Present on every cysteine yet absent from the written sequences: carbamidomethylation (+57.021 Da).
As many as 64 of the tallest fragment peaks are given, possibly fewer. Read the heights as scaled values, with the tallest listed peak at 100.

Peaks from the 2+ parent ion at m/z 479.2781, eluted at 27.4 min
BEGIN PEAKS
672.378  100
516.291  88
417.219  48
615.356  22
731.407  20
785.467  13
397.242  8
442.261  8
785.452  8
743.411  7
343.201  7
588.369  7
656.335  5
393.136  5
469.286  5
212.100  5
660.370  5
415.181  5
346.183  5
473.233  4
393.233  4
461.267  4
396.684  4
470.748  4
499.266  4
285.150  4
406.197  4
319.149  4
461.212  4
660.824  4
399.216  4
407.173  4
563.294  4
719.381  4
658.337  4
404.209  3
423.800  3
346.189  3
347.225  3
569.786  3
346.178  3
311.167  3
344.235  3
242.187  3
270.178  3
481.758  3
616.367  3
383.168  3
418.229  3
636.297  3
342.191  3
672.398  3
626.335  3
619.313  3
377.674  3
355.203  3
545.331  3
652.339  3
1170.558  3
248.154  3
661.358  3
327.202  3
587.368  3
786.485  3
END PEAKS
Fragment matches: 346.183 = y4, 417.219 = y5 +A, 516.291 = y6 +V, 615.356 = y7 +V, 672.378 = y8 +G, 785.467 = y9 +L, 393.233 = y9++, 343.201 = b4, 442.261 = b5 +V, 499.266 = y6-NH3, 327.202 = internal GVVA
Sequences that fit:
- ATLGVVAGGGR [99%]
Mods: none; Molecular formula: C40H72N14O13; Theoretical neutral mass: 956.5403 Da; Precursor mass error: +1.4 ppm; Bonds covered: 6 of 10; Source protein: Large ribosomal subunit protein uL2 (rpl2, A0ABY6HRV1); Location: 155-165; Stretches of unproven order: A1-T2, G8-R11

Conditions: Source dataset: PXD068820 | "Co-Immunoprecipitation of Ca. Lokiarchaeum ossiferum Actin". In terms of species, the sample is from Candidatus Lokiarchaeum ossiferum. Recorded for this sample: material: formaldehyde-crosslinked cell lysate; treatment: anti-Lokiactin antibody pull-down; extract: immunoprecipitation, on-bead digest. Proteolytic enzyme: trypsin. Spectrometer: timsTOF HT.